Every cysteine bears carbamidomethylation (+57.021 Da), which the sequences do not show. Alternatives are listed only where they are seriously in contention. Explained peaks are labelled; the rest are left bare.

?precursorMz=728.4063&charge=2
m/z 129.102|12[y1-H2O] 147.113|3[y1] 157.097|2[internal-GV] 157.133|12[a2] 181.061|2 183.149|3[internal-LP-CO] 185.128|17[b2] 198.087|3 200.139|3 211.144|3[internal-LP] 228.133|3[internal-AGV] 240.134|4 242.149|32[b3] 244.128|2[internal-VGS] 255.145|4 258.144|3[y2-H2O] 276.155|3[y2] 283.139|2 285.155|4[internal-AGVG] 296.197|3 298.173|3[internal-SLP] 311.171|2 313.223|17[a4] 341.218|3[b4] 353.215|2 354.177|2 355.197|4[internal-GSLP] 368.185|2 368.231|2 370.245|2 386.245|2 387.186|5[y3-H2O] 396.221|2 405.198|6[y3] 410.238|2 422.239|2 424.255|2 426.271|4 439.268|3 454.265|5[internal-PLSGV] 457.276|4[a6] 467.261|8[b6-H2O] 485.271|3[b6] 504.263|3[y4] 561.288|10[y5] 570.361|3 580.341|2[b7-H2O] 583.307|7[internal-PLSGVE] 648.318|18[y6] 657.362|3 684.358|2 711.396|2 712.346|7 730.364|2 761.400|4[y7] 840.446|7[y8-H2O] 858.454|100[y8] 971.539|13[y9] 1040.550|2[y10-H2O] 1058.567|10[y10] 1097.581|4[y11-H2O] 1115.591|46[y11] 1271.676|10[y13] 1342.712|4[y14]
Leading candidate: IAGVGSLPLSGVEEK (0.99)
Modified residues: none
Molecular formula: C64H110N16O22
Theoretical neutral mass: 1454.7981 Da
Precursor mass error: -0.0 ppm
Intensity explained: 86%
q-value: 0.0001
Observed mass: 1454.798 Da
Order not shown by the fragments: none

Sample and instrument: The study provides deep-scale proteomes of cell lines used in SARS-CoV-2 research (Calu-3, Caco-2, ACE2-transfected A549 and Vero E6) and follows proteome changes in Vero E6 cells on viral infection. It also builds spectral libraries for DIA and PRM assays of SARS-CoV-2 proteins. Proteins were proteolysed with trypsin. The peptides were measured on Orbitrap Fusion Lumos.